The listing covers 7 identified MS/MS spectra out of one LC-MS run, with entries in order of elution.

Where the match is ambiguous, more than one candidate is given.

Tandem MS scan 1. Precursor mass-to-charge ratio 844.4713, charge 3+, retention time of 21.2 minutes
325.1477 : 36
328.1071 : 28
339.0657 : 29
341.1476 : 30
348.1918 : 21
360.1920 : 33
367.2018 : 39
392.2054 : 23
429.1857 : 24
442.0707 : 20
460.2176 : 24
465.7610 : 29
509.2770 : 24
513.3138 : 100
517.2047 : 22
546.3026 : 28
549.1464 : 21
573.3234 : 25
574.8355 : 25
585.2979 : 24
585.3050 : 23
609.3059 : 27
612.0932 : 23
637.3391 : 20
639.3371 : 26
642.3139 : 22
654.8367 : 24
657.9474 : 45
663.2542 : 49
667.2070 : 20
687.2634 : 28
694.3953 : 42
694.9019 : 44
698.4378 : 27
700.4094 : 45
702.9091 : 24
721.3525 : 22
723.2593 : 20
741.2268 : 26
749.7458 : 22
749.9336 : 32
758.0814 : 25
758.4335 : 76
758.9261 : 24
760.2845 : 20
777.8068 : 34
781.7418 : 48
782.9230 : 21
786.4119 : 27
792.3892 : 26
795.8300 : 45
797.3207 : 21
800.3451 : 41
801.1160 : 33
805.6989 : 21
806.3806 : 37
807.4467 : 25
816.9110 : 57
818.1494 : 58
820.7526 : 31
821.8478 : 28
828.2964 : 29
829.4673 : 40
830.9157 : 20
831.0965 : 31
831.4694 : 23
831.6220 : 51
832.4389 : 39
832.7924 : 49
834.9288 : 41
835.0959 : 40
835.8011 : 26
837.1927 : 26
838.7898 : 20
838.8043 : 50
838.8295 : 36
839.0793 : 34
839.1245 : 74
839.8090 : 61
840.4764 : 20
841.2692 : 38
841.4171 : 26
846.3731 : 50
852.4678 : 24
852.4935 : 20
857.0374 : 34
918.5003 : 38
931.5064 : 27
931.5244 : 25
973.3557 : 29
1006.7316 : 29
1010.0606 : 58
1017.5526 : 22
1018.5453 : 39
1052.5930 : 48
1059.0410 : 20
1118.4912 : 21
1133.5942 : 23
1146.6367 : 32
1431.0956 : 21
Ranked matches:
  KNWQNVRALYIKSTMGKPQRL (0.90)
Calculated monoisotopic mass: 2530.3955 Da | Explained intensity: 12% | Backbone bonds with an ion: 7 of 20 | Taxon: Mus musculus
Fragment ions: y_4 = 513.31, b_17++ = 1010.06, y_7 = 829.47, y_8++ = 465.76, y_6 = 698.44, y_10++ = 573.32, y_9++ = 509.28, y_13-H2O++ = 758.93, y_9 = 1017.55, p-NH3+++ = 838.79, b_10++ = 637.34

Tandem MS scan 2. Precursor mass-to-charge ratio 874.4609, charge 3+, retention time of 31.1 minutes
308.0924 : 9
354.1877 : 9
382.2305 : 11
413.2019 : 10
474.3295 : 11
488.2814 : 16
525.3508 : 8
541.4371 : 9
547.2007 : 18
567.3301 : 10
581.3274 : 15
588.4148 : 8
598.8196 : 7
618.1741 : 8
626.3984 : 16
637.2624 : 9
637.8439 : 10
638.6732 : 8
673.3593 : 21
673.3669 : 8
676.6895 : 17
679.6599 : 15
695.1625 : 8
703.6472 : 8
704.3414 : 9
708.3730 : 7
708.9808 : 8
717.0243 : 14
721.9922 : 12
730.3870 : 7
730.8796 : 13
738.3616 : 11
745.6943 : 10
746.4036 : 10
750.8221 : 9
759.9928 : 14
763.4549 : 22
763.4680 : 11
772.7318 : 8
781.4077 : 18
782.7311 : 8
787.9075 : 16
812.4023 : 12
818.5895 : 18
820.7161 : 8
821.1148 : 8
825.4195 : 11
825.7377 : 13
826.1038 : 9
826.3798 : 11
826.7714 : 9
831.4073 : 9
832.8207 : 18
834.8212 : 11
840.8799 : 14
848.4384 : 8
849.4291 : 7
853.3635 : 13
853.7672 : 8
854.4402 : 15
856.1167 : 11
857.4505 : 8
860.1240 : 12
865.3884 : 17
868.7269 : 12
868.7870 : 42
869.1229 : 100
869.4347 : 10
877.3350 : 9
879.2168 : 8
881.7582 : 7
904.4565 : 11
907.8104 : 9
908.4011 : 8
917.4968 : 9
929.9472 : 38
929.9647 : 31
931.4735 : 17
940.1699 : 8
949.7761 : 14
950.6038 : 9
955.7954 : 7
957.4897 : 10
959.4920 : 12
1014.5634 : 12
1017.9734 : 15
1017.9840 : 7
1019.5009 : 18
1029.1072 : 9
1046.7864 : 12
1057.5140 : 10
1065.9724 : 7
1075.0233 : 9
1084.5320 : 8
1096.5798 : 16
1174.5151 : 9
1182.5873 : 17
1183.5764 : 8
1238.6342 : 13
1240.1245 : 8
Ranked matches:
  IARAITHPNWNANTMNNDLTLLK (0.90)
Calculated monoisotopic mass: 2620.3544 Da | Explained intensity: 22% | Backbone bonds with an ion: 8 of 22 | Taxon: Mus musculus
Fragment ions: p-NH3+++ isotope = 869.12, p-NH3+++ = 868.79, y_16++ = 929.96, b_7 = 763.45, b_12++ = 673.36, b_6 = 626.40, b_7++ = 382.23, y_4 = 474.33, b_11++ = 637.84, b_5 = 525.35, b_13++ = 730.39, b_18++ = 1017.98

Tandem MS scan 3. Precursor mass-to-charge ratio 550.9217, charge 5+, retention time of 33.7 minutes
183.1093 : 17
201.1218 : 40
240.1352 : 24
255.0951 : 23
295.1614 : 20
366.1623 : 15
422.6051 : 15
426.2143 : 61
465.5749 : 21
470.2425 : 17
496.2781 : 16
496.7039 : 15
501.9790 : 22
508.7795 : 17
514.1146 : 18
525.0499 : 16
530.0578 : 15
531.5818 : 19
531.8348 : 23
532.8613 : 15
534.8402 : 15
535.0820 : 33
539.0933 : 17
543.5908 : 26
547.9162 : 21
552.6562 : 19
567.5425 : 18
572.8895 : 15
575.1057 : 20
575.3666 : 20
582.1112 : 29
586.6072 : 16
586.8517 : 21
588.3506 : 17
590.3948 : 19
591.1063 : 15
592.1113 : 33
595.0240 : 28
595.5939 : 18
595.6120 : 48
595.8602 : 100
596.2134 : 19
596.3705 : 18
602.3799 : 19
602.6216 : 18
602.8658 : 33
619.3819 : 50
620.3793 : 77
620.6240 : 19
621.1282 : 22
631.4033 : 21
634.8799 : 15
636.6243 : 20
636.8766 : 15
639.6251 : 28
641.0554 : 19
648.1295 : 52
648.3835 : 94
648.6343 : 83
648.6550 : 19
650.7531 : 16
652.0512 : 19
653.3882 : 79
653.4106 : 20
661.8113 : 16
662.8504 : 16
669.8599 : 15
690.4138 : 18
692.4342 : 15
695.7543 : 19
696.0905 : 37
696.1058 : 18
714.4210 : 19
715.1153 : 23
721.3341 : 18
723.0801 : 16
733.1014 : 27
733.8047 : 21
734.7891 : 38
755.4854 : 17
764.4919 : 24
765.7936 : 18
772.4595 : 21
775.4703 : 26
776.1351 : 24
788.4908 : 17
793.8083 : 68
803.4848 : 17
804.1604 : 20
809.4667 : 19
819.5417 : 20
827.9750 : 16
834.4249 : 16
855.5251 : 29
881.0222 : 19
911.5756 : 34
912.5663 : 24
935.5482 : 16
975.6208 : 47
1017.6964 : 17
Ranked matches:
  [+42.0106]-TEVGWWKLTFLRKKKSTPKVLY (0.90)
Calculated monoisotopic mass: 2749.5683 Da | Explained intensity: 11% | Backbone bonds with an ion: 7 of 21 | Taxon: Mus musculus
Fragment ions: y_19+++ = 793.81, y_5 = 619.38, y_16++ = 975.62, y_15++ = 911.58, b_2-H2O = 255.10, y_2 = 295.16, y_10++ = 596.37, y_8 = 935.55, y_16+++ = 650.75

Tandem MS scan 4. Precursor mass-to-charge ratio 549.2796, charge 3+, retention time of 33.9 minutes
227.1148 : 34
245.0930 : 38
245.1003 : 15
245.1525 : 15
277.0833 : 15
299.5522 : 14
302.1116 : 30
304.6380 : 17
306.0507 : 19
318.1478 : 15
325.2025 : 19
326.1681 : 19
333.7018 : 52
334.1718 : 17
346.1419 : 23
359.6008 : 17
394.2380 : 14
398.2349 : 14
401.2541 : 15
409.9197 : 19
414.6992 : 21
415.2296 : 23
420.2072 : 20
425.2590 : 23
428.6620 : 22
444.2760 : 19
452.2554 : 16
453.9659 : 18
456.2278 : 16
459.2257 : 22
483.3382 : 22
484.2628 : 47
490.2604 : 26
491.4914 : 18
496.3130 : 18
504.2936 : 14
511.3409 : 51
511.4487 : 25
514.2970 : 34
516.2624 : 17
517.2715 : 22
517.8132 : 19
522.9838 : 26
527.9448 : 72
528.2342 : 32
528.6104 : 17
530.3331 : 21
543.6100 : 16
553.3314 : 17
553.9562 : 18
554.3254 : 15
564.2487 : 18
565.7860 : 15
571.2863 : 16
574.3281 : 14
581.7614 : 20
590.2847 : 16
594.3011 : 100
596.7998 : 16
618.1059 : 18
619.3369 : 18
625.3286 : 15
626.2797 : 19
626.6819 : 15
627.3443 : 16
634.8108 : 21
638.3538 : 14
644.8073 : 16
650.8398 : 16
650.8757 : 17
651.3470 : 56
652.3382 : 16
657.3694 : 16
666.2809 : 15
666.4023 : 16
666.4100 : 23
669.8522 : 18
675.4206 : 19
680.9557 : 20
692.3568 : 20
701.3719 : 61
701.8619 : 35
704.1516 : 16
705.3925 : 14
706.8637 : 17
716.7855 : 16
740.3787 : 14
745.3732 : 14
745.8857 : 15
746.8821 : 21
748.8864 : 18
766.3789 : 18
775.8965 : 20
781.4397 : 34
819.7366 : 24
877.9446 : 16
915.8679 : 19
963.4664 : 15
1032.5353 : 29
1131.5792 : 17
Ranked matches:
  PM[+15.9949]TLGYWDIRGLAH (0.99)
Calculated monoisotopic mass: 1644.8082 Da | Explained intensity: 29% | Backbone bonds with an ion: 10 of 13
Fragment ions: y_10++ = 594.30, p-CH4SO+++ = 527.94, y_12++ = 701.37, y_6++ = 333.70, y_8++ = 484.26, b_2 = 245.09, y_7 = 781.44, y_2 = 227.11, b_3 = 346.14, b_4 = 459.23, y_12-H2O++ = 692.36, y_13-NH3++ = 766.38, y_5 = 553.33, b_11-H2O++ = 644.81, y_11++ = 650.84, y_6 = 666.40, p-NH3+++ = 543.61, b_13++ = 745.89, y_9++ = 565.79, a_3 = 318.15

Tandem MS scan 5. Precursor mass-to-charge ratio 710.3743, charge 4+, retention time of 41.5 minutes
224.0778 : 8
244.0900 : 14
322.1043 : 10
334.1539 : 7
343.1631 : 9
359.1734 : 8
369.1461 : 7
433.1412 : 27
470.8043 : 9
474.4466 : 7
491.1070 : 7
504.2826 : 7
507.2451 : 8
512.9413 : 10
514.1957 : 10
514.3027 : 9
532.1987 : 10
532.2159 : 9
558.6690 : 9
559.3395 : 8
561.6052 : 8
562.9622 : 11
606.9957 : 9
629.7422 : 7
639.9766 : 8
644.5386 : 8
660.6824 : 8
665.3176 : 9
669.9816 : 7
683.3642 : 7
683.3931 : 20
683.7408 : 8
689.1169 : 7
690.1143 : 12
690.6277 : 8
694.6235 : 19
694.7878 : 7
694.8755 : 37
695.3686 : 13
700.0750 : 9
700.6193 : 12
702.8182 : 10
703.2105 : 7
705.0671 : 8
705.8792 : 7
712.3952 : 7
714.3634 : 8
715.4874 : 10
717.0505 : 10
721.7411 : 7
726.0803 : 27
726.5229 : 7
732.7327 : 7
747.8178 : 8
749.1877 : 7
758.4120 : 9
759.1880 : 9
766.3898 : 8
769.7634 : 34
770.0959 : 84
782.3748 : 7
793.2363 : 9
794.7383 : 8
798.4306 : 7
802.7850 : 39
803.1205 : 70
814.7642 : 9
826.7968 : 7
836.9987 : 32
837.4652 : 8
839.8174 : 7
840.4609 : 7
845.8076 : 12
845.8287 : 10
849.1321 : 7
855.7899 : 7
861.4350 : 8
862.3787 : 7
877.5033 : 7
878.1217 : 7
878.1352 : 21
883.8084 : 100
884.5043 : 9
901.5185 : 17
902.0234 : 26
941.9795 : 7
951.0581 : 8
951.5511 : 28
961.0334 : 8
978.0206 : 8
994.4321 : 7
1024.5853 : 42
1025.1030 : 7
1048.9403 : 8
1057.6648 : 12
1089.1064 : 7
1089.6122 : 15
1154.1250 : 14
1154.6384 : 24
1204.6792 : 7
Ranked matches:
  [+42.0106]-M[+15.9949]DQVMQFVEPSRQFVKDSIRLVK (0.90)
Calculated monoisotopic mass: 2837.4568 Da | Explained intensity: 46% | Backbone bonds with an ion: 10 of 22 | Taxon: Mus musculus
Fragment ions: y_22+++ = 883.81, y_19+++ isotope = 770.10, y_20+++ isotope = 803.12, y_17++ = 1024.59, y_20+++ = 802.79, y_19+++ = 769.76, y_14++ = 837.00, y_18+++ = 726.08, b_3 = 433.14, y_15++ isotope = 902.02, y_17+++ = 683.39, y_15++ = 901.52, y_19++ = 1154.13, y_9 = 1057.66, b_4-H2O = 514.20, y_6 = 715.49, b_4 = 532.20, internal DQV = 343.16, y_8-H2O++ = 470.80, internal QVM = 359.17, y_16++ = 951.06, p-H2O++++ = 705.88

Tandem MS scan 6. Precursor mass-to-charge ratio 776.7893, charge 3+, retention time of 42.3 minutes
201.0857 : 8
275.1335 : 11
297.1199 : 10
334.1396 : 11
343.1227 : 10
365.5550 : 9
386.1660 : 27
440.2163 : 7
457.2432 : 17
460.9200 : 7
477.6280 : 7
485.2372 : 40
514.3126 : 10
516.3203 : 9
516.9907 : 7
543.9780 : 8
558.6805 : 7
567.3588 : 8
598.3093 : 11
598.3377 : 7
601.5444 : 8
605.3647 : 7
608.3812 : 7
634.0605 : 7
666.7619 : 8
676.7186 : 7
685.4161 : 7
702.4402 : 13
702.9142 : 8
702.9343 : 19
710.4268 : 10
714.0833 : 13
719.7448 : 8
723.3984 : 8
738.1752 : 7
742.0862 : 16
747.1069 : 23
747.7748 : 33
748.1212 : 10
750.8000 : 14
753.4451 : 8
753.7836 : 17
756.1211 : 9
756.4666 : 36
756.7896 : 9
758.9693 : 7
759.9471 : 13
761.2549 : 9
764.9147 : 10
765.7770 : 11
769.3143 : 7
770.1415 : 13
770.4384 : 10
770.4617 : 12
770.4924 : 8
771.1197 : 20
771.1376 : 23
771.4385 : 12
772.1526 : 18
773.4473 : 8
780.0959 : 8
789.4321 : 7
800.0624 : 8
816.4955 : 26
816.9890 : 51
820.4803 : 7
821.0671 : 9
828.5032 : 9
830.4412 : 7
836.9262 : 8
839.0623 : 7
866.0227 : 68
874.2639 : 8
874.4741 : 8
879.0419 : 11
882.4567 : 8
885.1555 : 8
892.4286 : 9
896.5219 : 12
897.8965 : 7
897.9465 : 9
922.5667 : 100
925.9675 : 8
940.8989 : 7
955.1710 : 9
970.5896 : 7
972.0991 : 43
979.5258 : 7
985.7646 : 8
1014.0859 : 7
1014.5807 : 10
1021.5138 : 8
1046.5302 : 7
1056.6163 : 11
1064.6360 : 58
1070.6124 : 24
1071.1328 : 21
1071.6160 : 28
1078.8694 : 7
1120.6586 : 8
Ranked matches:
  AEGQVLVLDGRGHLLGRLAAIVA (0.99)
Calculated monoisotopic mass: 2327.3437 Da | Explained intensity: 38% | Backbone bonds with an ion: 12 of 22 | Taxon: Mus musculus
Fragment ions: y_18++ = 922.57, y_17++ = 866.02, y_21++ = 1064.64, y_19++ = 972.10, b_5 = 485.24, b_4 = 386.17, y_16++ = 816.50, b_21++ = 1070.61, p-NH3+++ = 771.12, a_5 = 457.24, y_14++ = 702.44, y_15++ = 759.95, b_15-NH3++ = 771.44, b_6 = 598.31, b_20++ isotope = 1014.58, y_22-NH3++ = 1120.66, y_8 = 770.49, y_11++ = 567.36, b_2 = 201.09, b_14++ = 723.40, b_20++ = 1014.09

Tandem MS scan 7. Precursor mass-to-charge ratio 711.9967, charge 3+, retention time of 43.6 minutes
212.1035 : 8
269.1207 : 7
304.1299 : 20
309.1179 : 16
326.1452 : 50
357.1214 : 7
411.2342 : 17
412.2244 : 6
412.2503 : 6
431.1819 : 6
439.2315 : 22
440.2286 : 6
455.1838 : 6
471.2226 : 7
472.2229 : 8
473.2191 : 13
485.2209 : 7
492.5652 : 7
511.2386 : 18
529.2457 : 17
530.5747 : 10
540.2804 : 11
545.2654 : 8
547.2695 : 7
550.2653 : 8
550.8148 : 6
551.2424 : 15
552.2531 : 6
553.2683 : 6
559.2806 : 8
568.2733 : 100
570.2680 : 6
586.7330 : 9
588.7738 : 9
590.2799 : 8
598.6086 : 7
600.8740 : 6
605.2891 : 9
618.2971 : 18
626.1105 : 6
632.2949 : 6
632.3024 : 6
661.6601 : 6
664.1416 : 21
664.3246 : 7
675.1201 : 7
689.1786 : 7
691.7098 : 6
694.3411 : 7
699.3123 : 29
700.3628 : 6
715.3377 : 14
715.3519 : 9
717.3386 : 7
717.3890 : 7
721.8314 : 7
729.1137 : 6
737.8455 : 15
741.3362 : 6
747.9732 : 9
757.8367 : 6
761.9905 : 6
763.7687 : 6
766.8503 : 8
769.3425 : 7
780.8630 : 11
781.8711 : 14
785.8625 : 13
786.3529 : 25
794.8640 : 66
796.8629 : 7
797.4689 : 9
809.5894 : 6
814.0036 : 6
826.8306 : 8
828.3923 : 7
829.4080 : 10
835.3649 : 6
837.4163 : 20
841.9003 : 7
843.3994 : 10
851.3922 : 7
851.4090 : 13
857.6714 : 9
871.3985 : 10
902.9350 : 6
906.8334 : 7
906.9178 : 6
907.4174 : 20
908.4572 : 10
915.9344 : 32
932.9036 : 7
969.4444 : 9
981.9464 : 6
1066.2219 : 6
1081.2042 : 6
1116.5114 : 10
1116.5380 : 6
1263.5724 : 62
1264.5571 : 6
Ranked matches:
  MSQTVGHLDFFPNGGIEMPG (0.90)
Calculated monoisotopic mass: 2132.9659 Da | Explained intensity: 43% | Backbone bonds with an ion: 8 of 19 | Taxon: Mus musculus
Fragment ions: internal PNGGIE = 568.27, b_15++ = 794.86, b_11 = 1263.57, internal PNGG = 326.15, b_17++ = 915.93, b_15-NH3++ = 786.35, internal PNGGI = 439.23, y_3 = 304.13, b_17-NH3++ = 907.42, b_5-H2O = 529.25, b_13++ = 737.85, b_15-H2O++ = 785.86, b_16++ = 851.41, b_10 = 1116.51, y_9 = 871.40, b_9 = 969.44, b_9++ = 485.22, b_7 = 741.34, b_14-NH3++ = 757.84, b_11++ = 632.29, b_17-H2O++ = 906.92

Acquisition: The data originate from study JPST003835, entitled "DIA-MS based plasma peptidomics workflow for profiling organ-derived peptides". Taxon: Mus musculus. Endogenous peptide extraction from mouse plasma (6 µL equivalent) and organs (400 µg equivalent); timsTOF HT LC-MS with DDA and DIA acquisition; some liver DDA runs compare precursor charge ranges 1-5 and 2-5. Note that the peptides were measured with no protease digestion. MS used: timsTOF HT.